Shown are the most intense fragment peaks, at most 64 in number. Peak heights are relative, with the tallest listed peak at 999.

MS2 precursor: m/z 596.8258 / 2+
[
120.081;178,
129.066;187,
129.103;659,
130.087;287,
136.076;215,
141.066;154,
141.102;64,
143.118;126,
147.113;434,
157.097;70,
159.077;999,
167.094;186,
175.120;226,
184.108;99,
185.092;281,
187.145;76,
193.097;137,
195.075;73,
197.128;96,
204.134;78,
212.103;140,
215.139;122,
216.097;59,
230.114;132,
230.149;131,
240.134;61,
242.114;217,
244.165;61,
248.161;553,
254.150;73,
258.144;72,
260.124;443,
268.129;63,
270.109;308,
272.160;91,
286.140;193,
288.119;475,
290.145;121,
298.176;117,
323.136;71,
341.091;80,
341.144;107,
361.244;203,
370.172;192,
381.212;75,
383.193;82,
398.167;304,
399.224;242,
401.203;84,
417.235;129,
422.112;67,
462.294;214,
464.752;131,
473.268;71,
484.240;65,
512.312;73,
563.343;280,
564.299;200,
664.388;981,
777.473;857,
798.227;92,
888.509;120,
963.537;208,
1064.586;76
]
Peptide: GATE[+57.0215]ITTTITK, probability 90%
Modifications: carbamidomethylation on E4
Precursor error: +2.0 ppm
Share of listed intensity explained: 46%
Cleavages seen: 9 of 10
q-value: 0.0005
Protein: Alpha-2-macroglobulin (A2M, Q7SIH1)
Position in protein: 339-349
Species: Bos taurus
Labelled peaks: 147.113 (y1 +K), 248.161 (y2 +T), 361.244 (y3 +I), 462.294 (y4 +T), 563.343 (y5 +T), 664.388 (y6 +T), 777.473 (y7 +I), 963.537 (y8 +E[+57.0215]), 1064.586 (y9 +T), 129.066 (b2 +GA), 230.114 (b3 +T), 129.103 (y1-H2O), 130.087 (y1-NH3), 230.149 (y2-H2O), 473.268 (y8-H2O 2+), 212.103 (b3-H2O), 398.167 (b4-H2O), 383.193 (int(TE[+57.0215]I-H2O)), 401.203 (int(TE[+57.0215]I)), 417.235 (int(ITTT))

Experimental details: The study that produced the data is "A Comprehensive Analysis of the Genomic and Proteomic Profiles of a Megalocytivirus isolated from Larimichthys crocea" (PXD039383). Species of origin: Megalocytivirus sp. Sample details: strain: FD201807; material: supernatant of virus-infected cells; genome: OQ475017. Digest: trypsin. Precursors were fragmented using HCD; instrument: Q Exactive HF.